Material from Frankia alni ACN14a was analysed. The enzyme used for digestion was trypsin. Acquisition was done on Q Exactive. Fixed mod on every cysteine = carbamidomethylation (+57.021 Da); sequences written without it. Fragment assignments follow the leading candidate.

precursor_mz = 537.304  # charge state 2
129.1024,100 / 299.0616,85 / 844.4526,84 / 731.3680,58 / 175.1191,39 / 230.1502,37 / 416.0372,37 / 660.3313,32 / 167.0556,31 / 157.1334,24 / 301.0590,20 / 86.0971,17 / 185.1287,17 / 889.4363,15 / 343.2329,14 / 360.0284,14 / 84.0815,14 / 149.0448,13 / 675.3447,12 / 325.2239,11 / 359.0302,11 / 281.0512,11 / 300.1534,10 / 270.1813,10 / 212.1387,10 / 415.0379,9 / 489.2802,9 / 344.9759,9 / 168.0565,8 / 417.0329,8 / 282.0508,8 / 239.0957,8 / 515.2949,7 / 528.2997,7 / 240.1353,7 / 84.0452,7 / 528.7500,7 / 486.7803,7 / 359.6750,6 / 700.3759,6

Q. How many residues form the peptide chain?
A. Residue count: 10.

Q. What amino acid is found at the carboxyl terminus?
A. It is arginine (R).

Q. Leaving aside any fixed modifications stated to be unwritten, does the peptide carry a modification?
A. No, none.

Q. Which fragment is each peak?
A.
- 84.0452: Imm-E-18
- 84.0815: Imm-K-17
- 86.0971: Imm-L/I
- 175.1191: y(1)
- 212.1387: b(2)-18
- 230.1502: b(2)
- 300.1534: internal EAV
- 325.2239: b(3)-18
- 343.2329: b(3)
- 486.7803: y(9)^2
- 528.2997: precursor-18^2
- 660.3313: y(6)
- 731.3680: y(7)
- 844.4526: y(8)

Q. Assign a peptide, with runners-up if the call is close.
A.
- TKLAGEEAVR (99%)

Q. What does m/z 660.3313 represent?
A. The m/z 660.3313 peak is y(6), meaning the last 6 residues (GEEAVR), charge 1+.